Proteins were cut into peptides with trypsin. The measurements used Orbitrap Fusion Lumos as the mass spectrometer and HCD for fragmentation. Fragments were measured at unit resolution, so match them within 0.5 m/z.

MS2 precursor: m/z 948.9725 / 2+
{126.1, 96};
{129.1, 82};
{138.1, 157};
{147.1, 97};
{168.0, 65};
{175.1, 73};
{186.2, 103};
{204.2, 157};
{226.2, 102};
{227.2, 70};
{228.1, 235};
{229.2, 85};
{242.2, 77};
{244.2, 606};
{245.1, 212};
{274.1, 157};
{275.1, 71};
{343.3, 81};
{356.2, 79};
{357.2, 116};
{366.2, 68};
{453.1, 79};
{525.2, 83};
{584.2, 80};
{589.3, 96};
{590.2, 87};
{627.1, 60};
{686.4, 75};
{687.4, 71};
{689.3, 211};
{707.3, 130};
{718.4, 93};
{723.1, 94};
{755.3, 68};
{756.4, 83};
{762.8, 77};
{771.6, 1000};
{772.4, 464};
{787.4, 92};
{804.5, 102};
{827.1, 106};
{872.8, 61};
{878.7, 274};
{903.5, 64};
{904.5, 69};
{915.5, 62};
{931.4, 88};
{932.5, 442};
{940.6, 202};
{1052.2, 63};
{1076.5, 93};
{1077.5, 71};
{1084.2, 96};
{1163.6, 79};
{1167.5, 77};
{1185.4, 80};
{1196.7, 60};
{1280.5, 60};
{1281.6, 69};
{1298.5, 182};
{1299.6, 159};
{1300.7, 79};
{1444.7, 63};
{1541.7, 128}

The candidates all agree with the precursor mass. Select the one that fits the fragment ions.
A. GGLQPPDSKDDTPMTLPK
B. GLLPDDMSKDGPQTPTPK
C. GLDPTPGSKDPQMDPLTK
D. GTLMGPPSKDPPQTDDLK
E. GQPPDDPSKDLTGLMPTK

Result: A, GGLQPPDSKDDTPMTLPK. Counting the matched b and y ions gives 14 for A, 4 for B, 2 for C, 2 for D and 4 for E.

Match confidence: 0.99
Marked peaks: 129.1 is y1-H2O | 147.1 is y1 | 226.2 is y2-H2O | 228.1 is b3 | 244.2 is y2 | 356.2 is b4 | 357.2 is y3 | 453.1 is b5 | 589.3 is y5 | 686.4 is y6 | 723.1 is y13^2 | 771.6 is y14^2 | 787.4 is y7 | 1280.5 is a13 | 1444.7 is y13 | 1541.7 is y14